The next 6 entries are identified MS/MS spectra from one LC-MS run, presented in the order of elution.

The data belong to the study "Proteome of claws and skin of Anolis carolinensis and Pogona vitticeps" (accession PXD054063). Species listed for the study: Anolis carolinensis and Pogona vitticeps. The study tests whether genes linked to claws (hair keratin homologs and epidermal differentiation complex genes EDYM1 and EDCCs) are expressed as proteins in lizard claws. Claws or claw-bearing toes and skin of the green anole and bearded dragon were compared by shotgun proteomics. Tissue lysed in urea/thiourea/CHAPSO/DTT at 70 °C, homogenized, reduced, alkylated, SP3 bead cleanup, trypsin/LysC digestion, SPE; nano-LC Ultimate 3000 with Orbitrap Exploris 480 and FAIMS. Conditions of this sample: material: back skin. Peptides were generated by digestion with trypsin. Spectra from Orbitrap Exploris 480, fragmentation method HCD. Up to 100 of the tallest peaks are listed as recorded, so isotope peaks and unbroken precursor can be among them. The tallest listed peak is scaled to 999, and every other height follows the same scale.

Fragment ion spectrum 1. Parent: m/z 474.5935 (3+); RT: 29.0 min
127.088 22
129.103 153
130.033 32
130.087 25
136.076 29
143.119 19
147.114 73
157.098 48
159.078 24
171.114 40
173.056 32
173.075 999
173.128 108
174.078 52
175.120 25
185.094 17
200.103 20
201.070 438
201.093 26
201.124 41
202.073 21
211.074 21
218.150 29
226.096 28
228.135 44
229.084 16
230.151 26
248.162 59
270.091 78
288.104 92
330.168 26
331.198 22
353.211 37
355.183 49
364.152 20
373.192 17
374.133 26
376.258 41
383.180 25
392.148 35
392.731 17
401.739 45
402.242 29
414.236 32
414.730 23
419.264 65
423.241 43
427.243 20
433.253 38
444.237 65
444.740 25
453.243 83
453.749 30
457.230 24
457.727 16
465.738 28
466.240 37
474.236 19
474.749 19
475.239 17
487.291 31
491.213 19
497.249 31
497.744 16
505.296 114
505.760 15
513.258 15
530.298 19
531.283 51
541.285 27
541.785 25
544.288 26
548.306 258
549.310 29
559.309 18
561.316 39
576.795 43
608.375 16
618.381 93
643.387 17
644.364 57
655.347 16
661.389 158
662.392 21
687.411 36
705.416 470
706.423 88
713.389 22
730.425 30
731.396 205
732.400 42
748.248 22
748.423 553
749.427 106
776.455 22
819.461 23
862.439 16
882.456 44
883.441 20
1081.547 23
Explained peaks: 129.103 (y1-H2O); 130.087 (y1-NH3); 136.076 (imm. Y); 143.119 (a2); 147.114 (y1); 171.114 (b2); 201.124 (y2-NH3); 218.150 (y2); 497.249 (y8-NH3(2+)); 505.760 (y8(2+)); 541.285 (y9(2+)); 541.785 (y9(2+) 13C); 576.795 (y10(2+)); 608.375 (y5); 882.456 (y7); 1081.547 (y9)
Suggested sequence: IGVAAQNC[Carbamidomethyl]YKVAK
Probability: 0.90
Close rivals: none close

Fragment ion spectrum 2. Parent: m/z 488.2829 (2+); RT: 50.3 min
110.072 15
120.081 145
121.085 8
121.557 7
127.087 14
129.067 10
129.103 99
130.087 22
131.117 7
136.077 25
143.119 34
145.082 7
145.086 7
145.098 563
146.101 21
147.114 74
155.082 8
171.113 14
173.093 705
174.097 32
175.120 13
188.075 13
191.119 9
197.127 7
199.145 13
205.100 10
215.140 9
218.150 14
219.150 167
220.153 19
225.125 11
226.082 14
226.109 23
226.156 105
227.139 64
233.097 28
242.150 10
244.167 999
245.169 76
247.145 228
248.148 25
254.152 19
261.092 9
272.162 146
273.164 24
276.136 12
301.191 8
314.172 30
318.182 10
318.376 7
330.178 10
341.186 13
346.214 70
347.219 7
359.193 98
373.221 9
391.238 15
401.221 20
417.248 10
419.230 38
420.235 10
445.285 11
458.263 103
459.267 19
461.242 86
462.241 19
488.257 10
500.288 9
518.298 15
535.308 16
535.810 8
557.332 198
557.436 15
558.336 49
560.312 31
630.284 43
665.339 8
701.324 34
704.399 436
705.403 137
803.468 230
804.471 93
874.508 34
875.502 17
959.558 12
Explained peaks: 120.081 (imm. F); 121.085 (imm. F 13C); 129.103 (y1-H2O); 130.087 (y1-NH3); 143.119 (int(AV-CO)); 145.098 (a2); 146.101 (a2 13C); 147.114 (y1); 155.082 (b2-H2O); 171.113 (int(AV)); 173.093 (b2); 174.097 (b2 13C); 199.145 (int(VV)); 219.150 (int(VF-CO)); 220.153 (int(VF-CO) 13C); 226.156 (y2-H2O); 227.139 (y2-NH3); 244.167 (y2); 245.169 (y2 13C); 247.145 (int(VF)); 248.148 (int(VF) 13C); 254.152 (b3-H2O); 272.162 (b3); 273.164 (b3 13C); 314.172 (int(VVD)); 318.182 (int(AVF)); 341.186 (y3-H2O); 346.214 (int(VFV)); 347.219 (int(VFV) 13C); 359.193 (y3); 391.238 (a4); 401.221 (b4-H2O); 417.248 (int(AVFV)); 419.230 (b4); 420.235 (b4 13C); 445.285 (int(VFVV)); 458.263 (y4); 459.267 (y4 13C); 461.242 (int(FVVD)); 462.241 (int(FVVD) 13C); 500.288 (b5-H2O); 518.298 (b5); 557.332 (y5); 558.336 (y5 13C); 704.399 (y6); 705.403 (y6 13C); 803.468 (y7); 804.471 (y7 13C); 874.508 (y8)
Suggested sequence: TAVFVVDPK
Probability: 0.99
Close rivals: none close

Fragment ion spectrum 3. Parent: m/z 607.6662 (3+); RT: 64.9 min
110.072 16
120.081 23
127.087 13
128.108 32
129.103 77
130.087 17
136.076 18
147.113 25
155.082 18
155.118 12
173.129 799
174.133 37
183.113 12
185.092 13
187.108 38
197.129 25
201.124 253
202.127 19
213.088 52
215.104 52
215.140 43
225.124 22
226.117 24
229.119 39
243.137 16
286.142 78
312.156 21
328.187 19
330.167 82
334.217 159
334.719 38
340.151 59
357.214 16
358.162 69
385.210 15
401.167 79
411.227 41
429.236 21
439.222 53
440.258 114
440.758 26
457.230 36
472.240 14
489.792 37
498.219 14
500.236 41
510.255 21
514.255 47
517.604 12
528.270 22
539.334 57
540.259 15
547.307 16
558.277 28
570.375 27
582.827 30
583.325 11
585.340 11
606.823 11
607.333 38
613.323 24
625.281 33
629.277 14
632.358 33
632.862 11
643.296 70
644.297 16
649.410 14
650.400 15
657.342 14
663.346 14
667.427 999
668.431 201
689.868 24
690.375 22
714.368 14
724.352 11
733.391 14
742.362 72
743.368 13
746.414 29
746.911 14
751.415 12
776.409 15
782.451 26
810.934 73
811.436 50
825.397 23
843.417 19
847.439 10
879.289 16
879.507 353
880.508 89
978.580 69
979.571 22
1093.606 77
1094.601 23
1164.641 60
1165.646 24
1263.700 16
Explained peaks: 129.103 (y1-H2O); 130.087 (y1-NH3); 147.113 (y1); 173.129 (a2); 174.133 (a2 13C); 183.113 (b2-H2O); 185.092 (int(PD-CO)); 187.108 (int(DV-CO)); 197.129 (int(VP)); 201.124 (b2); 202.127 (b2 13C); 213.088 (int(PD)); 215.104 (int(DV)); 215.140 (int(EL-CO)); 225.124 (int(EL-H2O)); 229.119 (int(VE)); 243.137 (int(EL)); 286.142 (int(DVA)); 312.156 (b3-H2O); 328.187 (int(LDV)); 330.167 (b3); 334.217 (y6(2+)); 334.719 (y6(2+) 13C); 340.151 (int(ELD-H2O)); 358.162 (int(ELD)); 385.210 (int(VADV)); 401.167 (int(DVAD)); 440.258 (y8(2+)); 440.758 (y8(2+) 13C); 457.230 (int(VELD)); 489.792 (y9(2+)); 547.307 (y10(2+)); 558.277 (b5); 570.375 (y5); 582.827 (y11(2+)); 583.325 (y11(2+) 13C); 632.358 (y12(2+)); 632.862 (y12(2+) 13C); 650.400 (y6-NH3); 657.342 (b6); 667.427 (y6); 668.431 (y6 13C); 689.868 (y13(2+)); 690.375 (y13(2+) 13C); 746.414 (y14(2+)); 746.911 (y14(2+) 13C); 782.451 (y7); 810.934 (y15(2+)); 811.436 (y15(2+) 13C); 825.397 (b8-H2O); 843.417 (b8); 879.507 (y8); 880.508 (y8 13C); 978.580 (y9); 1093.606 (y10); 1094.601 (y10 13C); 1164.641 (y11); 1165.646 (y11 13C); 1263.700 (y12)
Suggested sequence: TVELDVADVPDPPRGLK
Probability: 0.99
Close rivals: none close

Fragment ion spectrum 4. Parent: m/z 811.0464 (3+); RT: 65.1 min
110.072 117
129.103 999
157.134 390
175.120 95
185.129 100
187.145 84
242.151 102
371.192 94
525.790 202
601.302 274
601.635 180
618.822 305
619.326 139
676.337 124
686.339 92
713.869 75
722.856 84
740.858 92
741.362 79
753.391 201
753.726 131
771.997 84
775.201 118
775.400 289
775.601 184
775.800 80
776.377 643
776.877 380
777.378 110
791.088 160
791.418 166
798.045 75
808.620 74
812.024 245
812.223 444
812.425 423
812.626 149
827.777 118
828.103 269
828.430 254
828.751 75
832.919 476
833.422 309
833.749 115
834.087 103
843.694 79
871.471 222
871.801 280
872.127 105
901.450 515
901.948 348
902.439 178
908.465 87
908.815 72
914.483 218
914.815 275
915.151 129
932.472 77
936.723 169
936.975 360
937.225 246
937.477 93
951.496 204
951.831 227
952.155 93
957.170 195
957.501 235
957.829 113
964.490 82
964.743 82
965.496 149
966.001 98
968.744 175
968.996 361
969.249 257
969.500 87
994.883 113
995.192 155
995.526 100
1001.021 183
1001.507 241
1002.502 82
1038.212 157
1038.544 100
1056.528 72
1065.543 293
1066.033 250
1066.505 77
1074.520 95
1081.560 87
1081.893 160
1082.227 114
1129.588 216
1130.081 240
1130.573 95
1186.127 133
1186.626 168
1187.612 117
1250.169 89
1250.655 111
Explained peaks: 110.072 (imm. H); 187.145 (a2); 902.439 (b8); 1001.507 (b9); 1002.502 (b9 13C); 1187.612 (b11)
Suggested sequence: TIETRDGEVVSEAMQQQHEML
Probability: 0.85
Close rivals: other, 0.15

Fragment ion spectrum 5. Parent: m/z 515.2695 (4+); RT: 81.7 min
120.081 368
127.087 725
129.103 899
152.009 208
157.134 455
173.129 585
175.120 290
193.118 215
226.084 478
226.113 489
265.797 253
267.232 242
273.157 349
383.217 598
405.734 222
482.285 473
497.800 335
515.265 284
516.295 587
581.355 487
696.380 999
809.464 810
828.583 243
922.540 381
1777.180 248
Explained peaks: 120.081 (imm. F); 175.120 (y1); 383.217 (y3); 482.285 (y4); 515.265 (precursor(4+)); 581.355 (y5); 696.380 (y6); 809.464 (y7); 922.540 (y8)
Suggested sequence: AMKGFGTDEQAIIDVVAHR
Probability: 0.90
Close rivals: none close

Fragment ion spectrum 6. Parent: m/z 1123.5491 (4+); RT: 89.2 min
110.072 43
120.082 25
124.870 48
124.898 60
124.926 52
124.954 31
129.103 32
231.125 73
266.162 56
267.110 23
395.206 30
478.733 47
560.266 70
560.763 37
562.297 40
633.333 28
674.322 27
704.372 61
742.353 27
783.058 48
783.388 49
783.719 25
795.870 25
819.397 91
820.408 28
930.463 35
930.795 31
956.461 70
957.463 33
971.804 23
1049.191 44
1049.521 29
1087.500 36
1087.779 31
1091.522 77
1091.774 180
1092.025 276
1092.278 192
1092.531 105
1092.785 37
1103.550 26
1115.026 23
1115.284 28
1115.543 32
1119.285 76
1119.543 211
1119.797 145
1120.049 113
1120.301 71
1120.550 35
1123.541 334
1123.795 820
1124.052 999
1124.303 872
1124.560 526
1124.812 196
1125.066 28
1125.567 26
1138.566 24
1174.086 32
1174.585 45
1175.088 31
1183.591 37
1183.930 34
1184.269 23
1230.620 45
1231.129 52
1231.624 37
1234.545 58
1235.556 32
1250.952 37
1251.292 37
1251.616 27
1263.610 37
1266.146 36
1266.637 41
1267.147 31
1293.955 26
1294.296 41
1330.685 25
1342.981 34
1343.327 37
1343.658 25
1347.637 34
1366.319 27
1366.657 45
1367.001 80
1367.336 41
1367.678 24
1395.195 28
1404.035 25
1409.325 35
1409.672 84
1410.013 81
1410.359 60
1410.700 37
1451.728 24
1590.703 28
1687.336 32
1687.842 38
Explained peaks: 110.072 (imm. H); 120.082 (imm. F); 266.162 (b2); 267.110 (int(HE)); 395.206 (b3); 478.733 (y9(2+)); 560.266 (y10(2+)); 560.763 (y10(2+) 13C); 562.297 (y5); 633.333 (y6); 674.322 (y12(2+)); 704.372 (y7); 742.353 (b6); 783.058 (b21(3+)); 783.388 (b21(3+) 13C); 783.719 (b21(3+) 13C2); 795.870 (y14(2+)); 819.397 (y8); 956.461 (y9); 957.463 (y9 13C); 1091.522 (y39(4+)); 1091.774 (y39(4+) 13C); 1092.025 (y39(4+) 13C2); 1092.278 (y39(4+) 13C3); 1119.285 (precursor-NH3(4+)); 1119.543 (y10); 1138.566 (b20(2+)); 1174.086 (b21(2+)); 1174.585 (b21(2+) 13C); 1175.088 (b21(2+) 13C2); 1230.620 (b22(2+)); 1231.129 (b22(2+) 13C); 1231.624 (b22(2+) 13C2); 1234.545 (y11); 1235.556 (y11 13C); 1266.146 (b23(2+)); 1266.637 (b23(2+) 13C); 1267.147 (b23(2+) 13C2); 1347.637 (y12); 1366.319 (y37(3+)); 1366.657 (y37(3+) 13C); 1367.001 (y37(3+) 13C2); 1367.336 (y37(3+) 13C3); 1409.325 (y38(3+)); 1409.672 (y38(3+) 13C); 1410.013 (y38(3+) 13C2); 1410.359 (y38(3+) 13C3); 1590.703 (y14)
Suggested sequence: KHEAFESDLAAHQDRVEQIAAIAQELNELDYHDAASVNSR
Probability: 0.99
Close rivals: none close